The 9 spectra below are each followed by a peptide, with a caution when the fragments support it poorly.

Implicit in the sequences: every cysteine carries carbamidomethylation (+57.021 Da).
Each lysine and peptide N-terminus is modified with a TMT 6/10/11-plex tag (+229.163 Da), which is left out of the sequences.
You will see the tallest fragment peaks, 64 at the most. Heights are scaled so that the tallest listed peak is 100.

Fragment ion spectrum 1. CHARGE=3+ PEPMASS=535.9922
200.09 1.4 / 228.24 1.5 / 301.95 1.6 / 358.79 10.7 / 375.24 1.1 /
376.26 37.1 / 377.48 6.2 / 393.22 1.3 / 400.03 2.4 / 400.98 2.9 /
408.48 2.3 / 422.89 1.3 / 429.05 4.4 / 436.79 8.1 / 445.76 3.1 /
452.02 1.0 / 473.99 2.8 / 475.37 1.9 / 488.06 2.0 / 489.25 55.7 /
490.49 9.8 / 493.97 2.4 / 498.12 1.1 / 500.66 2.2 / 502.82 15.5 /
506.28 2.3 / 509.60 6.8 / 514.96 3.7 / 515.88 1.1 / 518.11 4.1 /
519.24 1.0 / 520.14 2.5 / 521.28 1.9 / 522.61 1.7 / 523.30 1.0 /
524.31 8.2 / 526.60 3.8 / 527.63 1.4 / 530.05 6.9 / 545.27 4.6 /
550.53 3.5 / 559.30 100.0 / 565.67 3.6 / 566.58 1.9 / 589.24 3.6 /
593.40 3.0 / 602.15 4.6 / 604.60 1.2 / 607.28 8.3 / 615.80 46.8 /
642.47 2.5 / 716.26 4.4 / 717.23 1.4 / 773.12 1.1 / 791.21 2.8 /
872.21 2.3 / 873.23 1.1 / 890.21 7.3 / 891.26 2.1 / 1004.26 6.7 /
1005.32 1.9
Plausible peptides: {"YPVN(+0.98)SVNILK": "95%"}
Precursor error: +0.3 ppm | Residues the ladder does not order: P2-V3, N4-S5
Assignments:
m/z 358.79: y4++
m/z 376.26: y1+
m/z 408.48: y5++
m/z 436.79: b6-H2O++
m/z 445.76: b6++
m/z 489.25: y2+
m/z 502.82: b7++
m/z 530.05: precursor-H2O+++
m/z 559.30: b8++ or y8++
m/z 589.24: b3+
m/z 602.15: y3+
m/z 607.28: y9++
m/z 615.80: b9++
m/z 716.26: y4+
m/z 717.23: y4+ isotope
m/z 791.21: b5+
m/z 890.21: b6+
m/z 891.26: b6+ isotope
m/z 1004.26: b7+
m/z 1005.32: b7+ isotope

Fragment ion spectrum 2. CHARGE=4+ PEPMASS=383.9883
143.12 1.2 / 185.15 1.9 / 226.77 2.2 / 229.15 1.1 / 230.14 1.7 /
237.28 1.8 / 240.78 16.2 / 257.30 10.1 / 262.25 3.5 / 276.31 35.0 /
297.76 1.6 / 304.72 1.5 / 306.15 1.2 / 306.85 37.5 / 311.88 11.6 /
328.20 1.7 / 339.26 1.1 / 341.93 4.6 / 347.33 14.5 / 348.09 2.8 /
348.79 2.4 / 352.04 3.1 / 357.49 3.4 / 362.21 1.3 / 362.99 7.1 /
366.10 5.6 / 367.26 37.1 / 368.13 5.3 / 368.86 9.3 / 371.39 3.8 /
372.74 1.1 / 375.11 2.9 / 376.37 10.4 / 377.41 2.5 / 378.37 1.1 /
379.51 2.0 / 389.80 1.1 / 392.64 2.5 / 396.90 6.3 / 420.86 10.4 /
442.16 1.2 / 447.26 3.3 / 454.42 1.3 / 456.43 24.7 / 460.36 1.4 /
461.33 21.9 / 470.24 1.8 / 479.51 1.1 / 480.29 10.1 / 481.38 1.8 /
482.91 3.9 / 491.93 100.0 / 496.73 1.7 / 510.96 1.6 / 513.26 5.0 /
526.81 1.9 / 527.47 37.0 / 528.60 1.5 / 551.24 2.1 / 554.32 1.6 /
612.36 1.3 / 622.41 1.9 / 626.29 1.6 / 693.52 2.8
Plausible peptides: {"HIAAAVEVHK": "99%"}
Precursor error: +0.0 ppm | Residues the ladder does not order: none
Assignments:
m/z 240.78: b2++
m/z 257.30: y2++
m/z 276.31: b3++
m/z 306.85: y3++
m/z 311.88: b4++
m/z 347.33: b5++
m/z 367.26: b1+
m/z 368.13: b1+ isotope
m/z 371.39: y4++
m/z 376.37: y1+
m/z 377.41: y1+ isotope
m/z 396.90: b6++
m/z 420.86: y5++
m/z 456.43: y6++
m/z 461.33: b7++
m/z 480.29: b2+
m/z 481.38: b2+ isotope
m/z 491.93: y7++
m/z 513.26: y2+
m/z 527.47: y8++
m/z 551.24: b3+
m/z 693.52: b5+

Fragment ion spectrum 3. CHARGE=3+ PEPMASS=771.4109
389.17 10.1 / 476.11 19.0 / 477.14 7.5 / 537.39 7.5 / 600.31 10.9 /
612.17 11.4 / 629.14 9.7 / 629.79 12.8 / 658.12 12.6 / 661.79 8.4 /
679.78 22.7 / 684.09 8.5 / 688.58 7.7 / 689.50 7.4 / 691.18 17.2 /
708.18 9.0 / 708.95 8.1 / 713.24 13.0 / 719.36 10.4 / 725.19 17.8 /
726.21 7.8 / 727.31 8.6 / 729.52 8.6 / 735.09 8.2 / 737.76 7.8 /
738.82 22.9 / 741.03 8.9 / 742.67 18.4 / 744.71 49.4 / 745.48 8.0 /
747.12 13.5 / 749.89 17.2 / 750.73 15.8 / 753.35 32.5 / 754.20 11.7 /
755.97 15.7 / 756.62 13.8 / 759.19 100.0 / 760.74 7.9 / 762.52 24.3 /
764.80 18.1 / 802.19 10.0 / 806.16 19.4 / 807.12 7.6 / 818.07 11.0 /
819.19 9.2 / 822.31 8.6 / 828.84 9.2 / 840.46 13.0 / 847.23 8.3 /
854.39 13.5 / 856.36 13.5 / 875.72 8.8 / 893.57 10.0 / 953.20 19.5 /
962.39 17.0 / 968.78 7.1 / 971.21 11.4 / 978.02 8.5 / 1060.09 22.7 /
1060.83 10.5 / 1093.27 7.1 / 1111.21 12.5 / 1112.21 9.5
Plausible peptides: {"VAVLLMDTQGTFDSQSTLR picked at isotope +1": "99%"}
Residues the ladder does not order: V1-L4, L5-M6, D7-G10, T17-R19
Assignments:
m/z 389.17: y3+
m/z 476.11: y4+
m/z 612.17: b4+
m/z 629.14: b10++
m/z 679.78: b11++
m/z 691.18: y6+
m/z 744.71: b12-H2O++
m/z 753.35: b12++
m/z 806.16: y7+
m/z 807.12: y7+ isotope
m/z 854.39: b14++
m/z 856.36: b6+
m/z 953.20: y8+
m/z 1093.27: y10-H2O+

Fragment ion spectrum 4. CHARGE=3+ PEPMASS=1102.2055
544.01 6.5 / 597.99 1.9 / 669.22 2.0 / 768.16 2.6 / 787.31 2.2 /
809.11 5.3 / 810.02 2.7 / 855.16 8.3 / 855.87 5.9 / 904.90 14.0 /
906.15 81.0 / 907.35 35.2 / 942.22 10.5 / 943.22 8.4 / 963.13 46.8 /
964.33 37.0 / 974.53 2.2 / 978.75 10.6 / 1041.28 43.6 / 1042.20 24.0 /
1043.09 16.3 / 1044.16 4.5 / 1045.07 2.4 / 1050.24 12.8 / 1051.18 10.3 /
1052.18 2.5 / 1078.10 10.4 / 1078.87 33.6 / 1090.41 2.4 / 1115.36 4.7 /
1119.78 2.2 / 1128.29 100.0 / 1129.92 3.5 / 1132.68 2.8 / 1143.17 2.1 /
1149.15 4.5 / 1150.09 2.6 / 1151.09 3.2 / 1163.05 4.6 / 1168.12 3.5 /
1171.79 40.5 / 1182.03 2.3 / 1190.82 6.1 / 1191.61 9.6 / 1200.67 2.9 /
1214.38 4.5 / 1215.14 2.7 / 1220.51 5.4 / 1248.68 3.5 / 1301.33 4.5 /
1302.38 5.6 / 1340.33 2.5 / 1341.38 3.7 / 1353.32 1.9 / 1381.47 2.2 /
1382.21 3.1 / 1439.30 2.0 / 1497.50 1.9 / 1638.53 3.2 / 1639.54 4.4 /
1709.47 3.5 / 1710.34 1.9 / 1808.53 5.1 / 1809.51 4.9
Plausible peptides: {"SYIEGYVPSQADVAVFEAVSGPPPADLCH": "90%"}
Precursor error: -0.4 ppm | Residues the ladder does not order: S1-Y6, P8-V13, E17-A18, P23-A25, D26-H29
Assignments:
m/z 544.01: y4+
m/z 809.11: y7+
m/z 810.02: y7+ isotope
m/z 855.16: b14++
m/z 904.90: b15++
m/z 906.15: y8+
m/z 907.35: y8+ isotope
m/z 942.22: b6+
m/z 963.13: y9+
m/z 978.75: b16++
m/z 1041.28: b7+
m/z 1042.20: b7+ isotope
m/z 1050.24: y10+
m/z 1051.18: y10+ isotope
m/z 1078.87: b18++
m/z 1128.29: b19++
m/z 1171.79: b20++
m/z 1182.03: y23++
m/z 1638.53: b13+

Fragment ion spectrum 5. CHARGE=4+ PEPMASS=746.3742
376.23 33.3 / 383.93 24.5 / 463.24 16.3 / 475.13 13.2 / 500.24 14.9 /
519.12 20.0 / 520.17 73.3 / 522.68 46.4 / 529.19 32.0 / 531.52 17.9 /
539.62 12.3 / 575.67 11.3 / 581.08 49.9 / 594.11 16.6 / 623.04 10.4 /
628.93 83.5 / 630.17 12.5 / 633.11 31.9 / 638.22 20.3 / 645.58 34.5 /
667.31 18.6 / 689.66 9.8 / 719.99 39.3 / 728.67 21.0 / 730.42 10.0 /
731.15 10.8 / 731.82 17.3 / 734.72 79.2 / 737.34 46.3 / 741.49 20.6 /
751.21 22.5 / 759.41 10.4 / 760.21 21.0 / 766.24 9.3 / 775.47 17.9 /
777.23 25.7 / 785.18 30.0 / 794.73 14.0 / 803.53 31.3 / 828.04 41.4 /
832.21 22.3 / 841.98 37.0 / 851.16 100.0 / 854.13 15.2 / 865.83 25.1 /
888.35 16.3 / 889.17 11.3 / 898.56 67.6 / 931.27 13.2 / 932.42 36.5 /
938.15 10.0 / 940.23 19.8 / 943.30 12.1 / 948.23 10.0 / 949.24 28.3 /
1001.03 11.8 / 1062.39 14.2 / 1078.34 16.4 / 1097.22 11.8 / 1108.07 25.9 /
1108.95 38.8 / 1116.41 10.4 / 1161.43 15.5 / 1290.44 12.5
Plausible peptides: {"FMGNSSEDALDRELTFGDHELVIR picked at isotope +2": "85%", "FMGN(+0.98)SSEDALDRELTFGDHELVIR picked at isotope +1": "15%"}
The 1 Da shift has two readings: isotope or deamidation.
Residues the ladder does not order: F1-E7, A9-D11, E13-L14, T15-E20, L21-R24
Assignments (first sequence):
m/z 383.93: y6++ or b5++
m/z 500.24: y4+
m/z 529.19: y13+++
m/z 594.11: y10++
m/z 628.93: y16+++
m/z 667.31: y17+++
m/z 741.49: precursor-H2O++++
m/z 766.24: b5+ or y6+
m/z 777.23: b12++
m/z 828.04: b20+++
m/z 1108.07: y19++ or b18++

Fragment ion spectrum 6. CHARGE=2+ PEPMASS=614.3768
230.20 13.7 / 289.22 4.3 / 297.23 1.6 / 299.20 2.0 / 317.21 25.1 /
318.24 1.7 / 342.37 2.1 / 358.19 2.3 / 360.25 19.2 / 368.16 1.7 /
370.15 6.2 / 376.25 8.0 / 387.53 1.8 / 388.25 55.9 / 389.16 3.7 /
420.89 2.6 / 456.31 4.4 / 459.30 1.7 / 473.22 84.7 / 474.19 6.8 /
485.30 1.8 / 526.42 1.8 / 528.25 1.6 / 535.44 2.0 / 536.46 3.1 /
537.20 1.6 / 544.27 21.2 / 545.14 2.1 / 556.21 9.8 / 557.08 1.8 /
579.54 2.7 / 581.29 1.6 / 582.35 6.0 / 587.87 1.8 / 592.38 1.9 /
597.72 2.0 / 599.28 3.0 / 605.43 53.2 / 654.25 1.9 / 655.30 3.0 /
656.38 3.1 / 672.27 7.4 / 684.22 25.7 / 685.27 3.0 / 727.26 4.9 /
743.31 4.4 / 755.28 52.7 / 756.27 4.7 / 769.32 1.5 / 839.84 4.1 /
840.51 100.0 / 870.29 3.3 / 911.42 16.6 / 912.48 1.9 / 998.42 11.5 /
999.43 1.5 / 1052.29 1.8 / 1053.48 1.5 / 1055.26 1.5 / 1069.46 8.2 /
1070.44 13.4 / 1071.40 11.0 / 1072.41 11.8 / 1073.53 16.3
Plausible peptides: {"SAPAQAPK": "99%"}
Precursor error: +0.1 ppm | Residues the ladder does not order: none
Assignments:
m/z 289.22: a1+
m/z 317.21: b1+
m/z 358.19: y1-H2O+
m/z 360.25: a2+
m/z 370.15: b2-H2O+
m/z 376.25: y1+
m/z 388.25: b2+
m/z 389.16: b2+ isotope
m/z 420.89: y6++
m/z 473.22: y2+
m/z 474.19: y2+ isotope
m/z 544.27: y3+
m/z 545.14: y3+ isotope
m/z 556.21: b4+
m/z 557.08: b4+ isotope
m/z 605.43: precursor-H2O++
m/z 655.30: y4-NH3+
m/z 656.38: a5+
m/z 672.27: y4+
m/z 684.22: b5+
m/z 685.27: b5+ isotope
m/z 727.26: a6+
m/z 743.31: y5+
m/z 755.28: b6+
m/z 756.27: b6+ isotope
m/z 840.51: y6+
m/z 911.42: y7+
m/z 912.48: y7+ isotope

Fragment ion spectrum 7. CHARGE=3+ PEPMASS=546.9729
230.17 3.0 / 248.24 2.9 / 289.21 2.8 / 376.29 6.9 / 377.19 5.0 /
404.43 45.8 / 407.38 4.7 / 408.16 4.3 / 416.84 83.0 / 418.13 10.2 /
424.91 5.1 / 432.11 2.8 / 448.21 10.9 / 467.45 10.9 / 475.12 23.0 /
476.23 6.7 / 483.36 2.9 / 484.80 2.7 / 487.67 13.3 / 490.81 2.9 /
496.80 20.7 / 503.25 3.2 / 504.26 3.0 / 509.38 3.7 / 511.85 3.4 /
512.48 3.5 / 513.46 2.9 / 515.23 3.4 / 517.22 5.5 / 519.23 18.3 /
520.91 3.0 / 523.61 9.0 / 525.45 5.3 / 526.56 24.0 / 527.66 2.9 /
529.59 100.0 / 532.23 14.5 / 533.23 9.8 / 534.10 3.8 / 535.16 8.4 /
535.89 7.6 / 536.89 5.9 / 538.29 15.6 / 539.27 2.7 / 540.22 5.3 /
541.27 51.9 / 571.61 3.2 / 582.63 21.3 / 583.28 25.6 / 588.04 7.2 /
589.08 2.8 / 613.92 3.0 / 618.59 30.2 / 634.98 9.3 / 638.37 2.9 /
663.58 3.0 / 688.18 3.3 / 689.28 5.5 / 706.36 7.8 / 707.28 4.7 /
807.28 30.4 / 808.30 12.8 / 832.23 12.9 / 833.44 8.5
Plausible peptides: {"VYTLTPFLANN(+0.98)R": "35%", "VYTLTPFLAN(+0.98)NR": "30%", "M(+15.99)RWLTENSK": "5%"}
Assignments (first sequence):
m/z 404.43: b5++ or y3+
m/z 416.84: y7++
m/z 467.45: y8++
m/z 475.12: y4+
m/z 476.23: y4+ isotope
m/z 523.61: y9++
m/z 526.56: b7++
m/z 541.27: precursor-H2O+++
m/z 583.28: b8++
m/z 618.59: b9++
m/z 706.36: b4+
m/z 707.28: b4+ isotope
m/z 807.28: b5+
m/z 808.30: b5+ isotope
m/z 832.23: y7+

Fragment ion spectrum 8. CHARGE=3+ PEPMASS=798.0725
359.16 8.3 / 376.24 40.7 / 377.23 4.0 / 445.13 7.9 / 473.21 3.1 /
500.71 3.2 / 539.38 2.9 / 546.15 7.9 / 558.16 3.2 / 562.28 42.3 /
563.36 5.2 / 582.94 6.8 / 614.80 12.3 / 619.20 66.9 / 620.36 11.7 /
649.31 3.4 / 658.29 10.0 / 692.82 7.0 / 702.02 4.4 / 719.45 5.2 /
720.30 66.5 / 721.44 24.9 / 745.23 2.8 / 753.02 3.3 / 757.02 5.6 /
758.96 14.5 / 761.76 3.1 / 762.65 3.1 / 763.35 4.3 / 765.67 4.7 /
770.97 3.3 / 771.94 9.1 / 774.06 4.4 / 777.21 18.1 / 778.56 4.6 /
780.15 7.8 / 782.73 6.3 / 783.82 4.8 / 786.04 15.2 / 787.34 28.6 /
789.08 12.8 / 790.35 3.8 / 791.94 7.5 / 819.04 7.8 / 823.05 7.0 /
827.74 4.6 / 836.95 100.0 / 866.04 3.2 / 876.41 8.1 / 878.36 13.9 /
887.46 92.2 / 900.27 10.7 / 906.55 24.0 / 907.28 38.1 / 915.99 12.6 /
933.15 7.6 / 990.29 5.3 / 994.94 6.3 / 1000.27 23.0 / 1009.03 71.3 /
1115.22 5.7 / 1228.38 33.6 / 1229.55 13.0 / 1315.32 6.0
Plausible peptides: {"EPNSEN(+0.98)VDISSGGGVTGWK": "70%", "EPN(+0.98)SENVDISSGGGVTGWK": "20%"}
The fragments leave the site open.
Assignments (first sequence):
m/z 359.16: b1+ or y1-NH3+
m/z 376.24: y1+
m/z 377.23: y1+ isotope
m/z 539.38: y9++
m/z 562.28: y2+
m/z 563.36: y2+ isotope
m/z 582.94: y10++
m/z 614.80: b9++
m/z 619.20: y3+
m/z 620.36: y3+ isotope
m/z 658.29: b10++
m/z 720.30: y4+
m/z 721.44: y4+ isotope
m/z 758.96: b13++
m/z 786.04: b5+
m/z 787.34: b14++
m/z 827.74: b15-H2O++
m/z 836.95: b15++
m/z 876.41: y6+
m/z 878.36: b16-H2O++
m/z 887.46: b16++
m/z 915.99: b17++
m/z 990.29: y8+
m/z 1000.27: b7+
m/z 1009.03: b18++
m/z 1115.22: b8+
m/z 1228.38: b9+
m/z 1229.55: b9+ isotope
m/z 1315.32: b10+

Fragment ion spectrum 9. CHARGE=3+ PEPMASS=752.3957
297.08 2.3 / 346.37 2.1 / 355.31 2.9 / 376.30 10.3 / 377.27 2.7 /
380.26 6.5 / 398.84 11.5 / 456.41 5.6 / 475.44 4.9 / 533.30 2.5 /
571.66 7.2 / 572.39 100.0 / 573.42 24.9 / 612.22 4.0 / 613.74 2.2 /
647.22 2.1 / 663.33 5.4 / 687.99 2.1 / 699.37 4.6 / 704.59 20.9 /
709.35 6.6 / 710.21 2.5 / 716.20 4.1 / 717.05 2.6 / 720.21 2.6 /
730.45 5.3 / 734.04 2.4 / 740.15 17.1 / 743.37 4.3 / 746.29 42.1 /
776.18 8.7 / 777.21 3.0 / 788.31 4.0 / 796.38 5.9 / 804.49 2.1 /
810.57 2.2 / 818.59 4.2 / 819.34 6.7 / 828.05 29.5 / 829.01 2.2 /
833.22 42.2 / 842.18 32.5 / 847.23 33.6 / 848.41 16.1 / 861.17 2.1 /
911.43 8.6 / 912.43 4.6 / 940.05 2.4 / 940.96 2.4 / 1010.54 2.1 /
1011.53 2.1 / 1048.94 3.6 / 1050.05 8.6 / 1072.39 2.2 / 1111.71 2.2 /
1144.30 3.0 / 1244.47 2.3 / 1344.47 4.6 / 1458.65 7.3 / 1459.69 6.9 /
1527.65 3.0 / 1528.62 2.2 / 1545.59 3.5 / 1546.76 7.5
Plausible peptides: {"SSENEAPQATVDSHPVK picked at isotope +1": "99%"}
Residues the ladder does not order: S1-E3, P7-Q8
Assignments:
m/z 355.31: y4++
m/z 376.30: y1+
m/z 377.27: y1+ isotope
m/z 398.84: y5++
m/z 475.44: y2+
m/z 533.30: b3+
m/z 572.39: y3+ or b9++
m/z 613.74: b10-H2O++
m/z 647.22: b4+
m/z 704.59: y11++
m/z 709.35: y4+
m/z 710.21: y4+ isotope
m/z 740.15: y12++
m/z 746.29: precursor-H2O+++
m/z 776.18: b5+
m/z 777.21: b5+ isotope
m/z 796.38: y5+
m/z 804.49: y13++
m/z 833.22: b14-H2O++ or b14-NH3++
m/z 842.18: b14++
m/z 847.23: b6+
m/z 848.41: b6+ isotope
m/z 911.43: y6+
m/z 912.43: y6+ isotope
m/z 940.05: b16++
m/z 1010.54: y7+
m/z 1072.39: b8+
m/z 1111.71: y8+
m/z 1244.47: b10+
m/z 1458.65: b12+
m/z 1459.69: b12+ isotope
m/z 1527.65: b13-H2O+
m/z 1545.59: b13+

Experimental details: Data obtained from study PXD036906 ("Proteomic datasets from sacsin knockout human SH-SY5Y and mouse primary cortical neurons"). Material from Mus musculus was analysed. The digestion used trypsin. The experiment used CID for fragmentation. Fragment masses are of low resolution, good to about 0.5 m/z.